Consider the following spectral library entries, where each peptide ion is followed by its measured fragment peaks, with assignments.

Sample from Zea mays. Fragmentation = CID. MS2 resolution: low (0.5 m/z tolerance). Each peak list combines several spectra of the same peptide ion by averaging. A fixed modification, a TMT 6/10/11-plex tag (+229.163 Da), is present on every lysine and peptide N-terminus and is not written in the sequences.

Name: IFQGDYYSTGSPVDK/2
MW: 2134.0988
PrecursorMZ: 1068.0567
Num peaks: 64
343.27 122 b1
376.34 591 y1
377.48 59 y1 M+1
490.36 131 b2
491.53 89
590.39 48
618.33 147 b3
619.41 68 b3 M+1
675.52 47 b4
687.47 371 y4
688.36 84 y4 M+1
693.68 46
774.55 95 y5
790.46 999 b5
791.43 309 b5 M+1
831.42 243 y6
932.63 170 y7
933.48 40 y7 M+1
953.45 299 b6
954.47 56 b6 M+1
989.46 45
990.19 60
1001.52 43 y8-18
1003.87 94
1019.56 225 y8
1020.58 84 y8 M+1
1035.94 135
1036.67 87
1088.57 102 a7
1116.56 228 b7
1117.57 86 b7 M+1
1182.70 212 y9
1185.62 93 b8-18
1203.61 117 b8
1286.51 124
1304.64 131 b9
1327.62 101 y10-18
1344.87 77
1345.72 404 y10
1346.65 342 y10 M+1
1361.69 133 b10
1362.55 52 b10 M+1
1430.68 134 b11-18
1431.62 48
1442.77 54 y11-18
1448.01 49
1448.67 238 b11
1449.73 137 b11 M+1
1460.58 41
1517.70 102 y12
1518.51 70 y12 M+1
1628.54 42
1644.68 73
1645.71 93 y13
1742.75 65 b14-17
1759.90 515 b14
1760.93 356 b14 M+1
1761.98 72
1775.11 77
1792.95 74 y14
1793.91 97 y14 M+1
1978.01 97
1978.97 89
1979.82 55
Match confidence: 0.99

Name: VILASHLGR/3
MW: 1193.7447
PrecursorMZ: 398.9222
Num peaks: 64
175.22 74 y1
198.16 26
215.06 26
225.22 60
226.28 58
230.24 49
232.20 225 y2
233.17 31
241.87 291 y4^2
244.14 34
251.32 35
267.72 34
276.16 95
285.25 185 y5^2
285.86 26
292.71 116
293.43 35
301.38 999 a1
302.37 46
311.73 34
320.70 100 y6^2
329.40 80 b1
343.41 40
345.25 723 y3
346.32 80
357.79 88
376.52 47
402.81 45
411.84 75
412.49 26
416.75 104
425.93 84 b6^2
442.39 418 b2
443.32 61 b2 M+1
468.56 29
480.42 321
481.48 83
482.38 300 y4 or b7^2
483.48 75
487.51 56
504.35 165
505.47 29
510.87 49 b8^2
551.35 93 y5-18
552.34 38
555.36 474 b3
556.57 92
565.48 26
569.40 299 y5
570.49 65 y5 M+1
592.89 42
593.50 317
594.47 124
601.45 140
602.50 44
622.57 44
625.76 38
626.51 276 b4
627.40 97 b4 M+1
640.44 132 y6
641.49 32 y6 M+1
695.49 121 b5-18
713.44 207 b5
714.48 92 b5 M+1
Match confidence: 0.99